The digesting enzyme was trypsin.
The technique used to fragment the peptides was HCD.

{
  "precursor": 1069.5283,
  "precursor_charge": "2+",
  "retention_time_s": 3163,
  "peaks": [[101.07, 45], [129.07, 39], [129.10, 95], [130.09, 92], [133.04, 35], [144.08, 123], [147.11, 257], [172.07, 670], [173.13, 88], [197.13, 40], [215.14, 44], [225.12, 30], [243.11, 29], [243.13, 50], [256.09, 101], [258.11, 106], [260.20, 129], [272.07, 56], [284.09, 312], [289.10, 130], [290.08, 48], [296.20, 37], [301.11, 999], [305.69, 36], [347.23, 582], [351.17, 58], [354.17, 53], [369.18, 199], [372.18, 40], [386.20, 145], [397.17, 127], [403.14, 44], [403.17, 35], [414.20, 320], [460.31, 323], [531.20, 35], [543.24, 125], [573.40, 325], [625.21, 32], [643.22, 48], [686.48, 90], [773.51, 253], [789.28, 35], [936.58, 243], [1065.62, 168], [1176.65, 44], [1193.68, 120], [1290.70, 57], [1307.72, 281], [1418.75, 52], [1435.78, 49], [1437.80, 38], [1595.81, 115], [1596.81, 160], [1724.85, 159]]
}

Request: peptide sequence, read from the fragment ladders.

The neutral mass of the precursor (m/z 1069.5283, 2+) is 2137.042 Da.

y ladder as read from the C-terminus, with water plus a proton (19.018) as the base:
y1 147.11: +128.09 = K
y2 260.20: +113.09 = L/I
y3 347.23: +87.03 = S
y4 460.31: +113.08 = L/I
y5 573.40: +113.09 = L/I
y6 686.48: +113.08 = L/I
y7 773.51: +87.03 = S
y8 936.58: +163.07 = Y
y9 1065.62: +129.04 = E
y10 1193.68: +128.06 = Q
y11 1307.72: +114.04 = N
y12 1435.78: +128.06 = Q
y13 1595.81: +160.03 = C(+57.02)
y14 1724.85: +129.04 = E
From the final y ion to the whole peptide (MH+): 413.20 = an unread stretch

b ladder from the N-terminus, baseline proton = 1.007:
b? 172.07: +171.06 = a gap (could be G + N, in either order)
b? 301.11: +129.04 = E
b? 414.20: +113.09 = L/I
b? 543.24: +129.04 = E

From these steps alone: <171.06>ELEC[Carbamidomethyl]QNQEYSLLLSLK. Each L may be isoleucine.

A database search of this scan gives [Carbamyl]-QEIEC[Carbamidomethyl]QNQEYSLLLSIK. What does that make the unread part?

[Carbamyl]-Q weighs 171.064, for the gap of 171.06.
Whole peptide: calculated 2137.036 Da, measured 2137.042.

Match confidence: highly likely, 85%
Fragment matches:
* 101.07 = imm Q
* 129.10 = y1-H2O
* 130.09 = y1-NH3
* 133.04 = imm C(cam)
* 144.08 = a1
* 147.11 = y1
* 172.07 = b1
* 215.14 = EI-CO internal
* 225.12 = EI-H2O internal
* 243.11 = QN internal
* 243.13 = EI internal
* 258.11 = QE internal
* 260.20 = y2
* 272.07 = EC[Carbamidomethyl]-H2O internal
* 284.09 = b2-NH3
* 289.10 = C[Carbamidomethyl]Q internal
* 290.08 = EC[Carbamidomethyl] internal
* 301.11 = b2
* 347.23 = y3
* 354.17 = EIE-H2O internal
* 372.18 = EIE internal
* 386.20 = a3
* 397.17 = b3-NH3
* 403.14 = C[Carbamidomethyl]QN internal
* 403.17 = IEC[Carbamidomethyl] internal
* 414.20 = b3
* 460.31 = y4
* 531.20 = C[Carbamidomethyl]QNQ internal
* 543.24 = b4
* 573.40 = y5
* 686.48 = y6
* 773.51 = y7
* 936.58 = y8
* 1065.62 = y9
* 1176.65 = y10-NH3
* 1193.68 = y10
* 1290.70 = y11-NH3
* 1307.72 = y11
* 1418.75 = y12-NH3
* 1435.78 = y12
* 1595.81 = y13
* 1596.81 = y13 13C
* 1724.85 = y14